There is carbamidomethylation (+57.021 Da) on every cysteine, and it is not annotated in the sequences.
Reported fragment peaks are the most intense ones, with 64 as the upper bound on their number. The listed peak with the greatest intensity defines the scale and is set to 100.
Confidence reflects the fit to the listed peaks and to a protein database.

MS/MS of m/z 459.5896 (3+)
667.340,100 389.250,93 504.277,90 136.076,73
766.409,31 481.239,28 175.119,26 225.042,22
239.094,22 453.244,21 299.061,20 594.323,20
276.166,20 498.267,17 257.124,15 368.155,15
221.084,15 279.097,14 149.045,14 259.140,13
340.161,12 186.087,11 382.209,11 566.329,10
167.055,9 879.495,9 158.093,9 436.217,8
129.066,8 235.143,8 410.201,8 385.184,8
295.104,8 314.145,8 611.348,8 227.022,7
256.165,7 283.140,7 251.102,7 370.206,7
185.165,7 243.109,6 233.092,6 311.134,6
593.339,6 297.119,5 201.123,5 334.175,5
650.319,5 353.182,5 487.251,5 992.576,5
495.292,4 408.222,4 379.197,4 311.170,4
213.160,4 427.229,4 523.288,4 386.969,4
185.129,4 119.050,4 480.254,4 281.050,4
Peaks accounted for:
* 175.12 = y1
* 276.17 = y2
* 389.25 = y3
* 504.28 = y4
* 667.34 = y5
* 334.18 = y5++
* 766.41 = y6
* 879.50 = y7
* 992.58 = y8
* 129.07 = b2
* 243.11 = b3
* 314.15 = b4
* 385.18 = b5
* 498.27 = b6
* 611.35 = b7
* 158.09 = y1-NH3
* 259.14 = y2-NH3
* 487.25 = y4-NH3
* 650.32 = y5-NH3
* 297.12 = b4-NH3
* 368.16 = b5-NH3
* 480.25 = b6-H2O
* 481.24 = b6-NH3
* 593.34 = b7-H2O
* 594.32 = b7-NH3
* 185.13 = internal AL
* 185.17 = internal LV-CO
* 186.09 = internal AN
* 213.16 = internal LV
* 251.10 = internal YD-CO
* 256.17 = internal AAL
* 257.12 = internal ANA
* 279.10 = internal YD
* 370.21 = internal NAAL
* 136.08 = imm(Y)
Proposed peptides: {"GANAALLVYDITR": "99%"}
Calculated monoisotopic mass: 1375.7460 Da | Precursor error: +0.7 ppm | Species: Homo sapiens | Observed mass: 1375.747 Da

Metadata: The sample originates from Homo sapiens. Digestion of the proteins employed trypsin. Fragment ions were generated by HCD.